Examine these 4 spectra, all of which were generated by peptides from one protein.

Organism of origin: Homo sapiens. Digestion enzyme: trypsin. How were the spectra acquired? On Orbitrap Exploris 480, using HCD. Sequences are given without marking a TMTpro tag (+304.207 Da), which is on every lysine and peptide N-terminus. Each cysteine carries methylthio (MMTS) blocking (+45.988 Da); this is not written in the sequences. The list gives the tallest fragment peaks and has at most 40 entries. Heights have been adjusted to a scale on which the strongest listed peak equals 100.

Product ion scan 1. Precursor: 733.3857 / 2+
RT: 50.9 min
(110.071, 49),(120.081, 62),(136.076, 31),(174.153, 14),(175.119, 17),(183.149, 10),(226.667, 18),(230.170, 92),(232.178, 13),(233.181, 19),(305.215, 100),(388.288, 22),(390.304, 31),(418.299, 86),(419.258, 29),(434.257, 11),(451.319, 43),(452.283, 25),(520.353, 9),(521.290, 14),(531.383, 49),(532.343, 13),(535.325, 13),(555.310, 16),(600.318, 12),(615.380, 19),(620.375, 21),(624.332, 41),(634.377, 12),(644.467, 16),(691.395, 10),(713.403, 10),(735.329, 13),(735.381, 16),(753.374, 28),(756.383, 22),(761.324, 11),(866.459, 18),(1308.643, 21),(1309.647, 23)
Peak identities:
- y1+, 451.32
- y2+, 600.32
- y3+, 713.40
- b1+, 452.28
- b3+, 624.33
- b4+, 753.37
- b5+, 866.46
- imm(F), 120.08
- intact tag, 305.22
Candidate peptides:
1. FGDELCK, very high

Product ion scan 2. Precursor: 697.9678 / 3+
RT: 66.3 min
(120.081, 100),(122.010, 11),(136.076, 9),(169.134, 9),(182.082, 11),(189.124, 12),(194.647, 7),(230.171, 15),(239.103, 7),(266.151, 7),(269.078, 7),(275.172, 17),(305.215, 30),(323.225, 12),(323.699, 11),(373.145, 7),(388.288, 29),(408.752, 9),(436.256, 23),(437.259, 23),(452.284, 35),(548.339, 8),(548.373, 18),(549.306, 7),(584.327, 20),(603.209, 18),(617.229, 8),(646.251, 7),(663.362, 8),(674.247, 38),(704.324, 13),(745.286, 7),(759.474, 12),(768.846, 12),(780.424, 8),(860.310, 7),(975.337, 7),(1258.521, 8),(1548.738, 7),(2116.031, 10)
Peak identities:
- y2+, 189.12
- b2+, 603.21
- b3+, 674.25
- b4+, 745.29
- b5+, 860.31
- b6+, 975.34
- b7++, 704.32
- b8++, 768.85
- a3+, 646.25
- internal DDK, 663.36
- imm(F), 120.08
- intact tag, 305.22
Candidate peptides:
1. CCAADDKEACFAV, very high

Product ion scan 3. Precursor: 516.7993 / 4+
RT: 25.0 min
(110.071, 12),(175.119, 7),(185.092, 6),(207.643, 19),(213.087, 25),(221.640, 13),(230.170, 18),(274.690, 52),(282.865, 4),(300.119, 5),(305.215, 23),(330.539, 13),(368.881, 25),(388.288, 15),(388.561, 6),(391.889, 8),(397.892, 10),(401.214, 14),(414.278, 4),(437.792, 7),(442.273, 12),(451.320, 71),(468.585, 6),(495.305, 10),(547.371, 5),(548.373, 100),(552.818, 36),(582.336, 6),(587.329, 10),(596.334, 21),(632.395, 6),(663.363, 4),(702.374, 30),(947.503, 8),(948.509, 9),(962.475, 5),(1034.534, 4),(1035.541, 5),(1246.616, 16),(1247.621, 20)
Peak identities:
- y1+, 451.32
- y2+, 548.37
- y2++, 274.69
- b1+, 442.27
- b1++, 221.64
- b2++, 437.79
- b3++, 495.31
- b3+++, 330.54
- b4++, 552.82
- b4+++, 368.88
- b5++, 596.33
- b5+++, 397.89
- b7++, 702.37
- b7+++, 468.59
- b5-H2O++, 587.33
- a1+, 414.28
- internal SP, 185.09
- internal PD, 213.09
- internal DSP, 300.12
- internal KDD, 663.36
- imm(H), 110.07
- intact tag, 305.22
Candidate peptides:
1. HKDDSPDLPK, very high

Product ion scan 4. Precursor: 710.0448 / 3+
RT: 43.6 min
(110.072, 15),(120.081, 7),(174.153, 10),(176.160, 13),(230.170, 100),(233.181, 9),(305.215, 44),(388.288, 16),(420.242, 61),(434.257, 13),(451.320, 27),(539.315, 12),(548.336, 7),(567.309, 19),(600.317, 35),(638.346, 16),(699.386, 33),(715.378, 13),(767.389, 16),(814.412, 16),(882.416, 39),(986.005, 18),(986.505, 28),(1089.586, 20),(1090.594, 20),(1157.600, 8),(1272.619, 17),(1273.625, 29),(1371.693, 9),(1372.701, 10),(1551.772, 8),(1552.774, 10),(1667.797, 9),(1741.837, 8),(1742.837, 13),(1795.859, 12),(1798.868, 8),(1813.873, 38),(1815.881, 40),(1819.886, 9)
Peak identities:
- y1+, 451.32
- y2+, 600.32
- y3+, 699.39
- y4+, 814.41
- b1+, 420.24
- b2+, 567.31
- b3+, 638.35
- b4+, 767.39
- b5+, 882.42
- b7++, 715.38
- a2+, 539.32
- imm(F), 120.08
- intact tag, 305.22
Candidate peptides:
1. DFAEDKDVCK, very high

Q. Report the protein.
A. Albumin (ALB, P02769, Bos taurus).

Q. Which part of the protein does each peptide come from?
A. FGDELCK (94-100), HKDDSPDLPK (129-138), DFAEDKDVCK (331-340), CCAADDKEACFAV (581-593).

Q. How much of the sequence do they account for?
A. The coverage comes to 40 of 607 residues, or 7%.